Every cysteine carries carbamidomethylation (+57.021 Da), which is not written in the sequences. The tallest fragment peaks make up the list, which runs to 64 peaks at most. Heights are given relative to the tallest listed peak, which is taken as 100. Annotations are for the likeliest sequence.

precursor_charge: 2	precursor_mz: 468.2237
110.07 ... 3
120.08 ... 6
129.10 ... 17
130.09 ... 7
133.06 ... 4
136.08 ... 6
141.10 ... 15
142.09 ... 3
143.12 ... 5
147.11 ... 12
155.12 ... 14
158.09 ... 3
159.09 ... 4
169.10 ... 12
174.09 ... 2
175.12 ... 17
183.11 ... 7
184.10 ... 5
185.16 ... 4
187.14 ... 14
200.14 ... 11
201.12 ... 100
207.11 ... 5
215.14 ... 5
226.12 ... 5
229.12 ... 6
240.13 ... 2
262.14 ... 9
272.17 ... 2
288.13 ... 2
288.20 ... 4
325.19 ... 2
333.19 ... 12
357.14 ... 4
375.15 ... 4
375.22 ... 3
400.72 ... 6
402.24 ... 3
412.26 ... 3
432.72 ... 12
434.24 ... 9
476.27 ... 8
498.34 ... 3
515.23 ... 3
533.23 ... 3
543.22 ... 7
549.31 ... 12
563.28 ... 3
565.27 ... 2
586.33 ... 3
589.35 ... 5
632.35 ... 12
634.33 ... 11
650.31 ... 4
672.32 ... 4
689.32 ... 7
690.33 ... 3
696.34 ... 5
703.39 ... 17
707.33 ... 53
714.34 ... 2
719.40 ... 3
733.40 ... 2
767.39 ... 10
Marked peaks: y1 +K (147.11); y2 +W (333.19); y3 +T (434.24); y4 +E (563.28); y5 +S (650.31); y6 +G (707.33); b2 +N[Deamidated]I (229.12); y1-H2O (129.10); y1-NH3 (130.09); y6-H2O (689.32); a2 (201.12); int. GSET (375.15); immonium W (159.09)
Peptide: N[Deamidated]IGSETWK [0.99]
Modifications: deamidation on N1
Molecular formula: C41H62N10O15
Theoretical neutral mass: 934.4396 Da
Precursor error: -7.2 ppm
From protein: Interleukin-13 receptor subunit alpha-2 (IL13RA2, Q14627)
Residues: 75-82
Protein's organism: Homo sapiens
Observed mass: 934.433 Da
Order not shown by the fragments: N1-I2

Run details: This one is from Homo sapiens. Digestion of the proteins employed trypsin. Fragmented by HCD.